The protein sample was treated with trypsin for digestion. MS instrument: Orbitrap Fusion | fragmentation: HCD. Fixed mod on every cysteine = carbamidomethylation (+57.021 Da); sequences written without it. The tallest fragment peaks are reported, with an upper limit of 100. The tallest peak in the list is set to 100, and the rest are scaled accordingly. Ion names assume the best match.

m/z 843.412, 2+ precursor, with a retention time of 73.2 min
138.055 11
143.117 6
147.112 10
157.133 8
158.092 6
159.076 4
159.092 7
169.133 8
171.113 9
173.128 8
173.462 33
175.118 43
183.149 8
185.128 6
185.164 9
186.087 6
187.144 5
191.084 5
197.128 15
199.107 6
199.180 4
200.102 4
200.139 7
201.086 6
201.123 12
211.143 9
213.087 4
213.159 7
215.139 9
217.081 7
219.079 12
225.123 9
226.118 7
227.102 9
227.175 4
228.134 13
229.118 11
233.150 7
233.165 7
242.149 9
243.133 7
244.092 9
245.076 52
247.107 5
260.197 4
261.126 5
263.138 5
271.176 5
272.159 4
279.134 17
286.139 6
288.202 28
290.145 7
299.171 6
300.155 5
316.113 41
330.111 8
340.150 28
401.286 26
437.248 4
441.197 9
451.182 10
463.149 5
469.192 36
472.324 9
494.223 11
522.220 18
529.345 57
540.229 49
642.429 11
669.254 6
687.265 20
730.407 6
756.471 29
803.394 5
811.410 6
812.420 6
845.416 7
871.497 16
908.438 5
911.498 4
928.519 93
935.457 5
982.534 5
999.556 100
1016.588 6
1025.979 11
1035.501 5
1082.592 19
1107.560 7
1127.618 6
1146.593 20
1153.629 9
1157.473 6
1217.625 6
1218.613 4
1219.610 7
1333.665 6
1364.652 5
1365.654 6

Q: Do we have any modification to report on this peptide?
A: Yes, the peptide has cyclisation to pyroglutamate on the N-terminus and oxidation on M6.

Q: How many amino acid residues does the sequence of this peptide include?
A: Number of residues: 16.

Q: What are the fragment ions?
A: 175.118 y1 | 288.202 y2 | 401.286 y3 | 472.324 y4 | 529.345 y5 | 642.429 y6 | 756.471 y7 | 871.497 y8 | 928.519 y9 | 999.556 y10 | 1146.593 y11 | 1217.625 y12 | 225.123 b2 | 340.150 b3 | 469.192 b4 | 540.229 b5 | 687.265 b6 | 1157.473 b11 | 158.092 y1-NH3 | 271.176 y2-NH3 | 911.498 y9-NH3 | 982.534 y10-NH3 | 1082.592 y11-CH4SO | 1153.629 y12-CH4SO | 451.182 b4-H2O | 522.220 b5-H2O | 669.254 b6-H2O | 197.128 a2 | 441.197 a4 | 811.410 p-CH4SO++ | 143.117 int(IG-CO) | 157.133 int(AL-CO) | 171.113 int(IG) | 185.128 int(AL) | 191.084 int(AM[+15.9949]-CO) | 199.180 int(LL-CO) | 200.139 int(NI-CO) | 201.086 int(EA) | 201.123 int(LD-CO) | 217.081 int(DE-CO) | 219.079 int(AM[+15.9949]) | 227.175 int(LL) | 228.134 int(NI) | 229.118 int(LD) | 242.149 int(IGA) | 244.092 int(AGD) | 245.076 int(DE) | 316.113 int(DEA) | 463.149 int(DEAM[+15.9949])

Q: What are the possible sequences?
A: {"[-17.0265]-QLDEAM[+15.9949]AGDNIGALLR": 0.99}

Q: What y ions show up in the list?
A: y1, y2, y3, y4, y5, y6, y7, y8, y9, y10, y11 and y12.

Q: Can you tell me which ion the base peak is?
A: The peak at m/z 999.556 belongs to y10, i.e. the last 10 residues (AGDNIGALLR), charge 1+.

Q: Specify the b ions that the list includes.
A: b2, b3, b4, b5, b6 and b11.